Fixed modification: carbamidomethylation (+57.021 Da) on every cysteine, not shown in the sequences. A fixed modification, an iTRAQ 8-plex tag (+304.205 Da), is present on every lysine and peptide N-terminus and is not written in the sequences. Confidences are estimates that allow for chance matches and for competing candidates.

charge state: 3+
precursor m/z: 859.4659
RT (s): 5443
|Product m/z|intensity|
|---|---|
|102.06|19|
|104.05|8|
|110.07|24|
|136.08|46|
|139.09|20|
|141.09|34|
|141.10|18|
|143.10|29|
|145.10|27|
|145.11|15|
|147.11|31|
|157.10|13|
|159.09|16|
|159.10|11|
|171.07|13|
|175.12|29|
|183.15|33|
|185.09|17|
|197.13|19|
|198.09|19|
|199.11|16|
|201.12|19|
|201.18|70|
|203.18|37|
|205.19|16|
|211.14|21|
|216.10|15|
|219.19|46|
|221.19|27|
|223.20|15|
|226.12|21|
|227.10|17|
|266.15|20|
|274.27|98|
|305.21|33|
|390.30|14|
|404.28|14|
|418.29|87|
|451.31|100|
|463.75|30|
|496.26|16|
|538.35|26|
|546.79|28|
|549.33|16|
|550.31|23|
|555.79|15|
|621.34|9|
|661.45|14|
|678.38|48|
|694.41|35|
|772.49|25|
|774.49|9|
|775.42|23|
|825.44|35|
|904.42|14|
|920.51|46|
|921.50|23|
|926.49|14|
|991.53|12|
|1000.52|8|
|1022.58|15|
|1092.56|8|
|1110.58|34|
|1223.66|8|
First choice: IMEFTTTLLNTSPEGWK
Confidence: 99%
Modifications: only the fixed ones
Formula: C103[13C]14H186N26[15N]2O34S
Calculated monoisotopic mass: 2575.3817 Da
Mass error: -2.3 ppm
Intensity explained: 30%
Bonds covered: 9 of 16
Residues the ladder does not order: T7-S12, P13-E14, G15-W16
Peaks accounted for:
451.31 y1 +K
694.41 y3 +GW
920.51 y5 +PE
775.42 y11^2
418.29 b1 +I
549.33 b2 +M
678.38 b3 +E
825.44 b4 +F
926.49 b5 +T
1223.66 b8-H2O
390.30 a1
102.06 imm(E)
104.05 imm(M)
159.09 imm(W)
305.21 cleaved tag

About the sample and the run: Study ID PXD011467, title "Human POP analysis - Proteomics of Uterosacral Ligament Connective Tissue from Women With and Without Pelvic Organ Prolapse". The biological material was derived from Homo sapiens. Sample conditions: material: uterosacral ligament connective tissue. Protein cleavage by trypsin. The data come from Q Exactive.